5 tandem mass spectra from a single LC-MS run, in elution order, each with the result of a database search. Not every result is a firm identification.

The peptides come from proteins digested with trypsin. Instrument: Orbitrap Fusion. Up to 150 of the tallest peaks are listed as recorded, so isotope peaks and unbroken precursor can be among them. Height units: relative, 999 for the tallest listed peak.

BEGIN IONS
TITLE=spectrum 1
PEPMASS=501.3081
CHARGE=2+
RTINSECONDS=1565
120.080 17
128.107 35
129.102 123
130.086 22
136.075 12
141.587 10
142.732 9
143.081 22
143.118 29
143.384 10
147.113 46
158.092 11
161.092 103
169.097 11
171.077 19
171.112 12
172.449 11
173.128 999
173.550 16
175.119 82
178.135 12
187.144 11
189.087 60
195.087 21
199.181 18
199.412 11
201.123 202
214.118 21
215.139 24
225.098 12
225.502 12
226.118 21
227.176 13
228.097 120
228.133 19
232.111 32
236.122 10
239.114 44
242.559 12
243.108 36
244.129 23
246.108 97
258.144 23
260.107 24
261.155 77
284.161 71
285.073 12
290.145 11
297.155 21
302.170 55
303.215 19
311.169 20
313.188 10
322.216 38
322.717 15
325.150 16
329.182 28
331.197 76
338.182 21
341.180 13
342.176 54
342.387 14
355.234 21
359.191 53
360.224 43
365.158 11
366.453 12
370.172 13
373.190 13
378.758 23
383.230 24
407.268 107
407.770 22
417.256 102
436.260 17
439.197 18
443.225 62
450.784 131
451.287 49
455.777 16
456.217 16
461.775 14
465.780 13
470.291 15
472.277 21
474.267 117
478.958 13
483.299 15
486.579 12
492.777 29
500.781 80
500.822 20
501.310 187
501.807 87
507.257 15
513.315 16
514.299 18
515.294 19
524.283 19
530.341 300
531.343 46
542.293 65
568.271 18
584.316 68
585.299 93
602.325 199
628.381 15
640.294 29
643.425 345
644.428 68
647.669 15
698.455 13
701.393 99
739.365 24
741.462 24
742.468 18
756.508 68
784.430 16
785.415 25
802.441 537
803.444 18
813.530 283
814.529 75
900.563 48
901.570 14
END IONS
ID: TSGLILNKR, 99%
Precursor neutral mass: 1000.602 Da
Interpreted peaks:
643.425 y5+
530.341 y4+
813.530 y7+
501.310 parent++
450.784 y8++
228.097 b3-H2O+
407.268 y7++
161.092 a2+
417.256 y3+
246.108 b3+
501.807 parent++ iso1
175.119 y1+
331.197 a4+
814.529 y7+ iso1
644.428 y5+ iso1
756.508 y6+
189.087 b2+
359.191 b4+
451.287 y8++ iso1
900.563 y8+
531.343 y4+ iso1
322.216 y5++
378.758 y6++
258.144 SGL internal
407.770 y7++ iso1
472.277 b5+
171.077 b2-H2O+
303.215 y2+
513.315 y4-NH3+
322.717 y5++ iso1
901.570 y8+ iso1
341.180 b4-H2O+
158.092 y1-NH3+
Further peaks fit a co-eluting peptide: SITVQNVNK, charge 2, m/z 501.78; its peaks: y1+ 147.113, b2+ 201.123, y2+ 261.155, b3+ 302.170, y3+ 360.224, y4+ 474.267, y5+ 602.325, y6+ 701.393, y7+ 802.441

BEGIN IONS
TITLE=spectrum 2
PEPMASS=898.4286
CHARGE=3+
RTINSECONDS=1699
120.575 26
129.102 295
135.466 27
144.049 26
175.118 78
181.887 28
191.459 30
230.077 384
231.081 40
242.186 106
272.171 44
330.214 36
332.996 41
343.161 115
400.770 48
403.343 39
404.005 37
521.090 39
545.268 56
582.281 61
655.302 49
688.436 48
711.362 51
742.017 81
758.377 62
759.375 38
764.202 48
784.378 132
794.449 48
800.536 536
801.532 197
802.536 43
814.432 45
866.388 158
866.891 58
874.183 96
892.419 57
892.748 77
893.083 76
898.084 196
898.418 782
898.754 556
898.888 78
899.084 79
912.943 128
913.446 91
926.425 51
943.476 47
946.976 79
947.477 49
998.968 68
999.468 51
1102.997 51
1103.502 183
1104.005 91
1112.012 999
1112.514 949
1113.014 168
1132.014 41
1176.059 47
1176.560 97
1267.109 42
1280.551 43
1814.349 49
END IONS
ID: DNLKPEGDFEQPKHDEWRPAER, 90%
Precursor neutral mass: 2692.264 Da
Interpreted peaks:
1112.012 y18++
1112.514 y18++ iso1
230.077 b2+
1103.502 y18-NH3++
1113.014 y18++ iso2
784.378 y19+++
912.943 y14++
343.161 b3+
242.186 LK internal
1176.560 y19++ iso1
1104.005 y18-NH3++ iso1
913.446 y14++ iso1
175.118 y1+
892.748 parent-H2O+++ iso1
893.083 parent-H2O+++ iso2
998.968 y16++
892.419 parent-H2O+++
1102.997 b18-NH3++
999.468 y16++ iso1
943.476 y7+
1176.059 y19++
814.432 y6+
231.081 b2+ iso1

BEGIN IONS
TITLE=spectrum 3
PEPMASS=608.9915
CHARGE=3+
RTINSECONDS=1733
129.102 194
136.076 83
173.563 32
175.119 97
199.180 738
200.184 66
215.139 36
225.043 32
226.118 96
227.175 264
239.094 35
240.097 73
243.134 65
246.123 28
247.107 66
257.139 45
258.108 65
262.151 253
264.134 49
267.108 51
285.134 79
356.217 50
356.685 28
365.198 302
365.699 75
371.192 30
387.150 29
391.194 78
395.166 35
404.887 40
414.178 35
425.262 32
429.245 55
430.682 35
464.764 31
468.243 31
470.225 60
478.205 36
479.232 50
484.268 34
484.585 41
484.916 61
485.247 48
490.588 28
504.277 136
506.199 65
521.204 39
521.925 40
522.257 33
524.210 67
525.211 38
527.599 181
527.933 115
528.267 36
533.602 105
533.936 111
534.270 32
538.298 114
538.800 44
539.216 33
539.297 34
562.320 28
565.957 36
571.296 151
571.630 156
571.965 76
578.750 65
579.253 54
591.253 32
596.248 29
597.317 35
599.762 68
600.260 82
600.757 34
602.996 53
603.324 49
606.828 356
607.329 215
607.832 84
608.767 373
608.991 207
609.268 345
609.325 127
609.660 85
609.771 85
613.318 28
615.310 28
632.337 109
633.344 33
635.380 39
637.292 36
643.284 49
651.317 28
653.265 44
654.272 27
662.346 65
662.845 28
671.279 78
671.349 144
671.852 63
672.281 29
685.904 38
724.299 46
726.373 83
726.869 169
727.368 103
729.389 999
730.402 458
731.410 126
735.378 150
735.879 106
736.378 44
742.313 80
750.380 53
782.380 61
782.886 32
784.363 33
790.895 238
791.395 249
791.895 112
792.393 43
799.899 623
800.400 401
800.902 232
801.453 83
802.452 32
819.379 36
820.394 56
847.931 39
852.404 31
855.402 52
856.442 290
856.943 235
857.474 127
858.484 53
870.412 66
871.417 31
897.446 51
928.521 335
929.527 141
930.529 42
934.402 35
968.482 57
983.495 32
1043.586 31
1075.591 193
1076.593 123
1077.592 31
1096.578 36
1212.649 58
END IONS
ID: LLEQEHFAKPQIESR, 99%
Precursor neutral mass: 1823.953 Da
Interpreted peaks:
729.389 y6+
199.180 a2+
799.899 y13++
800.400 y13++ iso1
606.828 y10++
928.521 y8+
365.198 y6++
856.442 y14++
227.175 b2+
262.151 y2+
791.395 y13-H2O++ iso1
790.895 y13-H2O++
856.943 y14++ iso1
800.902 y13++ iso2
607.329 y10++ iso1
608.991 parent+++
1075.591 y9+
726.869 y12-NH3++
571.630 y14+++ iso1
571.296 y14+++
735.378 y12++
671.349 y11++
929.527 y8+ iso1
504.277 y4+
609.325 parent+++ iso1
1076.593 y9+ iso1
538.298 y9++
791.895 y13-H2O++ iso2
533.936 y13+++ iso1
632.337 y5+
735.879 y12++ iso1
533.602 y13+++
727.368 y12-NH3++ iso1
175.119 y1+
226.118 PQ internal
609.660 parent+++ iso2
607.832 y10++ iso2
726.373 y12-H2O++
285.134 HF internal
391.194 y3+
571.965 y14+++ iso2
365.699 y6++ iso1
240.097 EQ-H2O internal
524.210 EQEH internal
200.184 a2+ iso1
662.346 y11-H2O++
258.108 EQ internal
243.134 LE internal
671.852 y11++ iso1
1212.649 y10+
968.482 b8+
429.245 y7++
750.380 b6+
267.108 EH internal
897.446 b7+
356.217 b3+
257.139 HF-CO internal
538.800 y9++ iso1
736.378 y12++ iso2
792.393 y13-H2O++ iso3
930.529 y8+ iso2
847.931 y14-NH3++
525.211 EQEH internal iso1
1096.578 b9+
215.139 LE-CO internal
414.178 EHF internal
395.166 QEH internal
597.317 b10++
539.297 y9++ iso2
484.268 HFAK internal
633.344 y5+ iso1
534.270 y13+++ iso2
468.243 PQIE internal
464.764 y8++
1077.592 y9+ iso2
371.192 LEQ internal
387.150 EQE internal
490.588 y12+++
356.685 y6-NH3++
662.845 y11-H2O++ iso1
615.310 y5-NH3+
613.318 b5+

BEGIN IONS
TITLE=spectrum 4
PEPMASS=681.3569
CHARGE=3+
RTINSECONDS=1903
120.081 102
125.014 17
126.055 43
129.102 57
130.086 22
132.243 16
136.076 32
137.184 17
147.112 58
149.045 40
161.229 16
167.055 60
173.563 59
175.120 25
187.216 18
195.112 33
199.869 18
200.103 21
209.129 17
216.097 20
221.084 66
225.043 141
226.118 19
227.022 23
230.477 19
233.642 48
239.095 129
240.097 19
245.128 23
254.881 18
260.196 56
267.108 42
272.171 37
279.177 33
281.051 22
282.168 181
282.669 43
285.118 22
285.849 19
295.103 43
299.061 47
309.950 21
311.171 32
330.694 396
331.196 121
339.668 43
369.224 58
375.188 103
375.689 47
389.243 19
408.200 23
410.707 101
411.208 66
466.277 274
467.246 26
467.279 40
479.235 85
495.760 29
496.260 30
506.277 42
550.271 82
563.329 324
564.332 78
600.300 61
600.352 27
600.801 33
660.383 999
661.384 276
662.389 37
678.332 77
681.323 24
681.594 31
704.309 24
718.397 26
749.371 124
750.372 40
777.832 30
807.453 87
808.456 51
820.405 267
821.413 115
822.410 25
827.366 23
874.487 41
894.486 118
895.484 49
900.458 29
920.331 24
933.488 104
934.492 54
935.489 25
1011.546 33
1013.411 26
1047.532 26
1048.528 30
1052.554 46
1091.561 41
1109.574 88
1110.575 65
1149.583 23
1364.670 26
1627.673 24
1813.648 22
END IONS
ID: AQHAAAQAALGGTSFPPPPPR, 99%
Precursor neutral mass: 2041.049 Da
Interpreted peaks:
660.383 y6+
330.694 y6++
563.329 y5+
661.384 y6+ iso1
466.277 y4+
820.405 b9+
282.168 y5++
749.371 b8+
331.196 y6++ iso1
894.486 y8+
821.413 b9+ iso1
933.488 b10+
375.188 b8++
120.081 immonium F
410.707 b9++
1109.574 y11+
807.453 y7+
479.235 b5+
550.271 b6+
564.332 y5+ iso1
678.332 b7+
411.208 b9++ iso1
1110.575 y11+ iso1
369.224 y3+
934.492 b10+ iso1
808.456 y7+ iso1
895.484 y8+ iso1
233.642 y4++
375.689 b8++ iso1
1052.554 y10+
282.669 y5++ iso1
339.668 b7++
1091.561 y11-H2O+
750.372 b8+ iso1
467.279 y4+ iso1
272.171 y2+
662.389 y6+ iso2
195.112 PP internal
1048.528 b12+ iso1
496.260 b11++ iso1
495.760 b11++
467.246 b10++
1364.670 b15-H2O+
1047.532 b12+
822.410 b9+ iso2
175.120 y1+
935.489 b10+ iso2
245.128 FP internal
408.200 b4+
200.103 b2+
216.097 GGT internal

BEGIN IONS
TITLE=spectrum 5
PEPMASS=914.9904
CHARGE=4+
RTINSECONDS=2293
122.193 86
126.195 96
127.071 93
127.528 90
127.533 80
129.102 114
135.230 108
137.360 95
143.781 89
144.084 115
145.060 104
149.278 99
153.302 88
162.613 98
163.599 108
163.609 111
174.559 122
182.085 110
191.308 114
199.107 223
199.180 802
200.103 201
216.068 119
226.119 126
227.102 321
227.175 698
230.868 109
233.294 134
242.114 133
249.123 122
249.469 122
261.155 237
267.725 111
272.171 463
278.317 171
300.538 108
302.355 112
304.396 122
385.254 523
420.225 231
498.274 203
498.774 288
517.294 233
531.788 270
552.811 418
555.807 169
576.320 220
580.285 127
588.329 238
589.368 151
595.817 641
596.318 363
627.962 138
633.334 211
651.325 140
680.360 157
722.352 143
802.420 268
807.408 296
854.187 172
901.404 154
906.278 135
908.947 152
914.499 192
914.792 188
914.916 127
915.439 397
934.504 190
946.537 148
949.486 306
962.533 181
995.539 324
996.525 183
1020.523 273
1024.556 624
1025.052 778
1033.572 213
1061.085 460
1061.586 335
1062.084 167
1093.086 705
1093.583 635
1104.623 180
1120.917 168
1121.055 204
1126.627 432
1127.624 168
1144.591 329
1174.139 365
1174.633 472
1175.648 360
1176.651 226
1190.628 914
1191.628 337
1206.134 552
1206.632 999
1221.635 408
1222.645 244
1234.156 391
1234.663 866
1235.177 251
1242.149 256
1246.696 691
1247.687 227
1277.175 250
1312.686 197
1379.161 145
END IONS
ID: LLAQVSGGHAVAAAPEPPRPQPPPQPM[+15.9949]SLLQMLNK, 70%; LLAQVSGGHAVAAAPEPPRPQPPPQPMSLLQM[+15.9949]LNK, 15%
Precursor neutral mass: 3655.932 Da
Interpreted peaks under the best match:
1206.632 y21++ iso1
1190.628 y10+
1234.663 b25++ iso1
199.180 a2+
1025.052 b21++ iso1
1093.086 y19++
227.175 b2+
1246.696 b14+
595.817 y10++
1093.583 y19++ iso1
1024.556 b21++
1206.134 y21++
1174.633 y21-CH4SO++ iso1
1061.085 y19-CH4SO++
1126.627 y10-CH4SO+
552.811 b12++
1234.156 b25++
1174.139 y21-CH4SO++
596.318 y10++ iso1
1191.628 y10+ iso1
1061.586 y19-CH4SO++ iso1
1277.175 y23++
588.329 b13++
261.155 y2+
517.294 b11++
420.225 PQPP internal
1033.572 b11+
633.334 y5+
1312.686 y24++
934.504 b10+
1104.623 b12+
1127.624 y10-CH4SO+ iso1
1062.084 y19-CH4SO++ iso2
946.537 y8+
651.325 y11-NH3++
129.102 y1-H2O+